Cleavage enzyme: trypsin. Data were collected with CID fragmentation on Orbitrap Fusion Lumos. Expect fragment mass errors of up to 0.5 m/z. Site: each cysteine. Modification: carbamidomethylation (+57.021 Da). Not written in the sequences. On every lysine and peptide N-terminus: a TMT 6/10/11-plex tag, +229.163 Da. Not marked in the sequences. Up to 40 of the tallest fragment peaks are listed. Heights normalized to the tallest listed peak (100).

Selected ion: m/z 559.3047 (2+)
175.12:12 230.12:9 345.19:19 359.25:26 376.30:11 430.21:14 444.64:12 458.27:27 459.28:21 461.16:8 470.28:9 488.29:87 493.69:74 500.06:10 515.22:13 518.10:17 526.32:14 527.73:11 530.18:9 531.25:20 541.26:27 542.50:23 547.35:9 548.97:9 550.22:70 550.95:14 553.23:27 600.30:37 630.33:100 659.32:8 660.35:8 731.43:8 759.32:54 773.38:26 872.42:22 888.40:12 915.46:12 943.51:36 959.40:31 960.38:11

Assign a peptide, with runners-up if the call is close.
DLGDELAR (confidence 99%)

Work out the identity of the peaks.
[(175.12, "y(1)"), (345.19, "b(1)"), (359.25, "y(3)"), (430.21, "a(2)"), (458.27, "b(2)"), (470.28, "y(4)-18"), (488.29, "y(4)"), (515.22, "b(3)"), (550.22, "p-18(2+)"), (630.33, "b(4)"), (660.35, "y(6)"), (759.32, "b(5)"), (773.38, "y(7)"), (872.42, "b(6)"), (915.46, "a(7)"), (943.51, "b(7)")]

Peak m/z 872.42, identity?
What appears at m/z 872.42 is b(6), namely the first 6 residues (DLGDEL), charge 1+.

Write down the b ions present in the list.
b1, b2, b3, b4, b5, b6 and b7.